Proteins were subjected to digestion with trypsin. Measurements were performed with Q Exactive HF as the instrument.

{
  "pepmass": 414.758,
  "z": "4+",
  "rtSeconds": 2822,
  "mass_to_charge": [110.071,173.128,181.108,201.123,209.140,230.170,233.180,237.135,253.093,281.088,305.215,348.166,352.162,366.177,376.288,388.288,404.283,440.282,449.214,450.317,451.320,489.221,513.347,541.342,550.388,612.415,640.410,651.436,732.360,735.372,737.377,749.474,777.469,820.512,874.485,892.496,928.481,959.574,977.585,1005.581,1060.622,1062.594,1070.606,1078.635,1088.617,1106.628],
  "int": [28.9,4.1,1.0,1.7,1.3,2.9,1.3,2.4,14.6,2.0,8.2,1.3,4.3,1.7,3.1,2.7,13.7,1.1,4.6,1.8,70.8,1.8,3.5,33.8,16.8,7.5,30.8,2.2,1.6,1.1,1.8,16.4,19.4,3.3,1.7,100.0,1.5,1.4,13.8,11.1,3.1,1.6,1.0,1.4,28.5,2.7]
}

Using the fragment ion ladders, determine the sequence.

The 4+ precursor ion, m/z 414.758, has neutral mass 1655.003 Da.

Start at 19.018 (water plus a proton) and follow the y series from the C-terminus:
y1 451.320: +432.302 = K(+304.21)
y2 550.388: +99.068 = V
y3 651.436: +101.048 = T
MH+ minus the last y ion: 1004.57 = a stretch that the mass alone does not identify

b series, N-terminal residue first, counted from a proton (1.007):
b1 404.283: +403.276 = V with the terminal +304.21
b2 541.342: +137.059 = H
b3 640.410: +99.068 = V
b4 777.469: +137.059 = H
b5 892.496: +115.027 = D
b6 1005.581: +113.085 = L/I
b7 1106.628: +101.047 = T
From: last b ion; to: whole peptide (MH+ - H2O); difference: 531.37 = a gap that may be K(+304.21) + V (this step gives no order)

We match the spectrum to (tmtpro)-VHVHDLTVK(tmtpro), calculated mass 1655.002 Da. Note that the steps do not separate L from I.

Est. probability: 0.99
Fragment annotation: immonium H at 110.07; internal TV-CO at 173.13; internal TV at 201.12; internal HV-CO at 209.14; internal HV at 237.14; internal HD at 253.09; intact tag at 305.22; internal VHD at 352.16; internal HDL at 366.18; a1 at 376.29; b1 at 404.28; y1 at 451.32; internal HVHD at 489.22; a2 at 513.35; b2 at 541.34; y2 at 550.39; a3 at 612.42; b3 at 640.41; y3 at 651.44; a4 at 749.47; b4 at 777.47; b5-H2O at 874.49; b5 at 892.50; a6 at 977.59; b6 at 1005.58; a7 at 1078.64; b7-H2O at 1088.62; b7 at 1106.63